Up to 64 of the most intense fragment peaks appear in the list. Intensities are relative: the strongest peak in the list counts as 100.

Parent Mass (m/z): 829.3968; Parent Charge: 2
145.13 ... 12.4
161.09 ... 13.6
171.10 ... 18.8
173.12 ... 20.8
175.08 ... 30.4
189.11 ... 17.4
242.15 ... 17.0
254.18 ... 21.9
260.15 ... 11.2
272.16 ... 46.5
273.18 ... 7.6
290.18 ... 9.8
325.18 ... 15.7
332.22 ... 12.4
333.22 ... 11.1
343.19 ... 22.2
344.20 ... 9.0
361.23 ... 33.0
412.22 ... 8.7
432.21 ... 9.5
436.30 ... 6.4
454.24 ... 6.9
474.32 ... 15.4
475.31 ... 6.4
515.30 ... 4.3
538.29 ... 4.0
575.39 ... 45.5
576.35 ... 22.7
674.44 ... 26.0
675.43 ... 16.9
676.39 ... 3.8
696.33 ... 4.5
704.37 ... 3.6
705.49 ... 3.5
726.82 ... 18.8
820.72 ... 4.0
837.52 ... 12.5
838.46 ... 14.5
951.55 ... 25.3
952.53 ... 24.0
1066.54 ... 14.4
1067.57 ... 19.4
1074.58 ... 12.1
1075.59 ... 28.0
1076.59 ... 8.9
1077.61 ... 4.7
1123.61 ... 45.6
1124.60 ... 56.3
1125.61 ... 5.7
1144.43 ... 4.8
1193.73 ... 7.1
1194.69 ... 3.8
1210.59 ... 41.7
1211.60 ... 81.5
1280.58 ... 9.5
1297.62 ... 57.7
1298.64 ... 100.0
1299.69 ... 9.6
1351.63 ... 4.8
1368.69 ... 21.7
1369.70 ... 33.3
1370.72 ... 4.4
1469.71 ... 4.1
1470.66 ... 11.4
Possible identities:
1. TSTASSGDNYVTLWR (confidence 0.99)
Mods: none
Chemical formula: C71H108N20O26
Monoisotopic mass: 1656.7744 Da
Error: +2.8 ppm
Matched intensity: 46%
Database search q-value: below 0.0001
Residues whose order the peaks leave open: T1-S2, L13-W14
Peak assignments: a2 (161.09), b2-H2O (171.10), y1 (175.08), b2 (189.11), b3-H2O (272.16), b3 (290.18), b4-H2O or y2-H2O (343.19), y2 or b4 (361.23), y3 (474.32), y3+i (475.31), y4 (575.39), y4+i (576.35), y5 (674.44), y6 (837.52), y7 (951.55), y8 (1066.54), y9 (1123.61), y10-NH3 (1193.73), y10-NH3+i (1194.69), y10 (1210.59), b13-NH3 or y11-NH3 (1280.58), y11 (1297.62), y12-NH3 (1351.63), y12 (1368.69), y13 (1469.71)

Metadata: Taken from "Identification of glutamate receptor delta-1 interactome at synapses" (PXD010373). The biological source of the sample is Mus musculus. Experimental condition: strain: Swiss; material: brain synaptic membrane fraction; time: postnatal day 15; extract: immunoprecipitation, on-bead tryptic digest. Cleaved with trypsin. Measured on Orbitrap Fusion Lumos (HCD). Expect fragment mass errors of up to 0.5 m/z.